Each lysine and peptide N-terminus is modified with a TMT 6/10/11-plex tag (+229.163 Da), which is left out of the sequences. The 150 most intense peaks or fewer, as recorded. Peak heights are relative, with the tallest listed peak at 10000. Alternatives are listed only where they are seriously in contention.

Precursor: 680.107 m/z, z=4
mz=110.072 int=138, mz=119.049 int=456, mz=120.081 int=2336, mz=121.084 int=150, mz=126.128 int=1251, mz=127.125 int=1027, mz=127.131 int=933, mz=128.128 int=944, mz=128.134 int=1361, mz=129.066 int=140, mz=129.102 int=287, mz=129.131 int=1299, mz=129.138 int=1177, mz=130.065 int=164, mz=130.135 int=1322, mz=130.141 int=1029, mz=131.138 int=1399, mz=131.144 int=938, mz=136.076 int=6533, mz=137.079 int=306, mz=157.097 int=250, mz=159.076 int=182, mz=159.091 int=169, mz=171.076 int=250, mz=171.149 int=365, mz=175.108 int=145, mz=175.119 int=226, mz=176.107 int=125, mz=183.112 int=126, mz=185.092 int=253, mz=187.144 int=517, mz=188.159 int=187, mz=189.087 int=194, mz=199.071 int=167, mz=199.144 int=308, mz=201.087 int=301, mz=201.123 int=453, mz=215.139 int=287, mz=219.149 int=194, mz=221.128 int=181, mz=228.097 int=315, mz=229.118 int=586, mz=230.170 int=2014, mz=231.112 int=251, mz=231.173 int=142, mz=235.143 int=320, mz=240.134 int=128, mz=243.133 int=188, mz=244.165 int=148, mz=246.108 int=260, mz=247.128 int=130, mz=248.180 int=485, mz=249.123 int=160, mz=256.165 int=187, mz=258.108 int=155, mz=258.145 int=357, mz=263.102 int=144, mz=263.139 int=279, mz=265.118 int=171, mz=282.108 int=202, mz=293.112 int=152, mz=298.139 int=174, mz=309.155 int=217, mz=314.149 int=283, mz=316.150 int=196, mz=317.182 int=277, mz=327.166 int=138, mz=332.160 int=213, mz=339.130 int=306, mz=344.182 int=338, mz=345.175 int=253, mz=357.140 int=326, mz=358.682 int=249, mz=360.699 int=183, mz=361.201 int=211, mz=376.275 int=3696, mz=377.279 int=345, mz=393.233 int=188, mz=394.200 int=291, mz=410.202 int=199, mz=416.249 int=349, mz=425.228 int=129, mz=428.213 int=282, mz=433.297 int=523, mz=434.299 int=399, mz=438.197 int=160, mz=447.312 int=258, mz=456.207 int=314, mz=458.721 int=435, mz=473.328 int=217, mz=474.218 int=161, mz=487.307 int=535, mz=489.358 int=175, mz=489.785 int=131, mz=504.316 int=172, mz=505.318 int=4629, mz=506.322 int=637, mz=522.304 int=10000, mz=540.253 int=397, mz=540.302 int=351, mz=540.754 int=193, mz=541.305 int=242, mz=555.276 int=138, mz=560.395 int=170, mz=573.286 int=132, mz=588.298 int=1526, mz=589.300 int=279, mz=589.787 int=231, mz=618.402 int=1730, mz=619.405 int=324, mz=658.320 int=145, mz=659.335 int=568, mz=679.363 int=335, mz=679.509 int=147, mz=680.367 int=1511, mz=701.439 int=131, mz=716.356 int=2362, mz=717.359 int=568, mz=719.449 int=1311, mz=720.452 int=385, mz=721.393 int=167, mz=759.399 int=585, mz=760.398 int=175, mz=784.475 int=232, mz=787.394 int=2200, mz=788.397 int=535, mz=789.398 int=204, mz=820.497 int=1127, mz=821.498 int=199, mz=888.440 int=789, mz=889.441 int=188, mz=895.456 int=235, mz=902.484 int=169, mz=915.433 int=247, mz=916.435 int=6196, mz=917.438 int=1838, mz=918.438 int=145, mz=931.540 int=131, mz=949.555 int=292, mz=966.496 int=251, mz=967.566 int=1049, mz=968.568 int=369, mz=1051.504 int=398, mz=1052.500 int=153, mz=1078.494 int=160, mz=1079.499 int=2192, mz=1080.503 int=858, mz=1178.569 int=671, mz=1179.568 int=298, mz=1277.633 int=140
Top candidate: WGDAGAEYVVESTGVFTTLEK
Match probability: 99%
PTMs: only the fixed ones
Formula: C118[13C]8H191N25[15N]2O39
Observed mass: 2716.399 Da
Peak labels: 136.076 Imm-Y, 916.435 b7, 505.318 y2, 376.275 y1, 716.356 b5, 120.081 Imm-F, 787.394 b6, 1079.499 b8, 230.170 whole tag, 917.438 b7 isotope, 618.402 y3, 588.298 b3, 131.138 tag reporter, 128.134 tag reporter, 130.135 tag reporter, 719.449 y4, 129.131 tag reporter, 126.128 tag reporter, 129.138 tag reporter, 820.497 y5, 967.566 y6, 130.141 tag reporter, 127.125 tag reporter, 128.128 tag reporter, 131.144 tag reporter, 127.131 tag reporter, 1080.503 b8 isotope, 888.440 a7, 1178.569 b9, 506.322 y2 isotope, 229.118 int(VE), 759.399 a6, 659.335 b4, 717.359 b5 isotope, 487.307 y2-H2O, 788.397 b6 isotope, 187.144 int(TL-CO), 201.123 int(VE-CO), 1051.504 a8, 720.452 y4 isotope, 968.568 y6 isotope, 171.149 int(VV-CO), 258.145 int(TGV), 416.249 b1, 377.279 y1 isotope, 344.182 int(TLE), 619.405 y3 isotope, 235.143 int(YV-CO), 228.097 int(STG-H2O), 199.144 int(VV), 137.079 Imm-Y isotope, 201.087 int(AE), 1179.568 b9 isotope, 949.555 y6-H2O, 215.139 int(TL), 129.102 int(GV-CO), 589.300 b3 isotope, 263.139 int(YV), 246.108 int(STG), 345.175 int(STGV), 231.112 int(FT-H2O), 171.076 int(ST-H2O), 157.097 int(GV), 789.398 b6 2nd isotope, 821.498 y5 isotope, 316.150 int(VES), 189.087 int(ST), 243.133 int(LE), 889.441 a7 isotope, 159.076 int(TG), 221.128 int(FT-CO), 760.398 a6 isotope, 298.139 int(VES-H2O), 265.118 int(EY-CO), 159.091 Imm-W, 249.123 int(FT), 258.108 int(GAE), 1052.500 a8 isotope, 293.112 int(EY), 121.084 Imm-F isotope, 918.438 b7 2nd isotope, 231.173 whole tag isotope, 1277.633 b10, 129.066 int(AG), 701.439 y4-H2O, 240.134 int(TGV-H2O)

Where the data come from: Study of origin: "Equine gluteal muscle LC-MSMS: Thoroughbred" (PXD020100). Sample source (organism): Equus caballus. The study asks which muscle proteins and pathways underlie susceptibility to recurrent exertional rhabdomyolysis in Thoroughbred racehorses. Gluteus medius biopsies from race-trained mares taken after exercise were compared between healthy controls and RER-susceptible horses (between episodes) by TMT-labelled quantitative proteomics; dantrolene-treated susceptible horses were studied by RNA-seq. The single deposited run is a merged TMT11 multiplex containing all samples. Sample conditions: strain: Thoroughbred; material: gluteus medius muscle; mixed groups: 5 RER-susceptible and 5 control horses in one TMT11 multiplex. Enzymatic digestion was performed using trypsin. Data acquired on Q Exactive HF.